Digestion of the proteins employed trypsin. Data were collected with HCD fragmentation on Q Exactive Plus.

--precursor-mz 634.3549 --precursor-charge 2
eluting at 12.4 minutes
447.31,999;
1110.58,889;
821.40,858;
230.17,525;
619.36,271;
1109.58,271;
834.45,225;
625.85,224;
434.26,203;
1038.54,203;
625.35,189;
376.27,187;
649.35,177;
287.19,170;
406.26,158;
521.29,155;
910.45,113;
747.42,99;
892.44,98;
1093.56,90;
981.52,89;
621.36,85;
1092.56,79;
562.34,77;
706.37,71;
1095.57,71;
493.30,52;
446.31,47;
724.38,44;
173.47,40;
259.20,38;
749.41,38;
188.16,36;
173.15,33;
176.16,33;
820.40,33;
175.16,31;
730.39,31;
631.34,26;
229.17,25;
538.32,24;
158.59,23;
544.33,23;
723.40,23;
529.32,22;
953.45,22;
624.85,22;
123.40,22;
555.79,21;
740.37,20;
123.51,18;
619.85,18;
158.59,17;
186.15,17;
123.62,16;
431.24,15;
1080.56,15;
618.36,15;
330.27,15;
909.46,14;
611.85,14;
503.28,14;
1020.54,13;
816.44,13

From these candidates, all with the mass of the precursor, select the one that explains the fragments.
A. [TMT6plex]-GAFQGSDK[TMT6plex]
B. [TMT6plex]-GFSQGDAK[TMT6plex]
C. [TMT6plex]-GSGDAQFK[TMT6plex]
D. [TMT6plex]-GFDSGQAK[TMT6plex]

B ([TMT6plex]-GFSQGDAK[TMT6plex]). b and y ions that find a matching peak: 4 for A, 14 for B, 4 for C and 8 for D.

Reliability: 99%
Peak annotations: y1 (376.27), y2 (447.31), y3 (562.34), y4 (619.36), y5 (747.42), y6 (834.45), y7 (981.52), b1 (287.19), b2 (434.26), b3 (521.29), b4 (649.35), b5 (706.37), b6 (821.40), b7 (892.44), y3-H2O (544.33), y5-NH3 (730.39), y6-H2O (816.44), b3-H2O (503.28), b4-H2O (631.34), a1 (259.20), a2 (406.26), a3 (493.30), a4 (621.36), prec-H2O^2 (625.35), prec-NH3^2 (625.85), intact tag (230.17)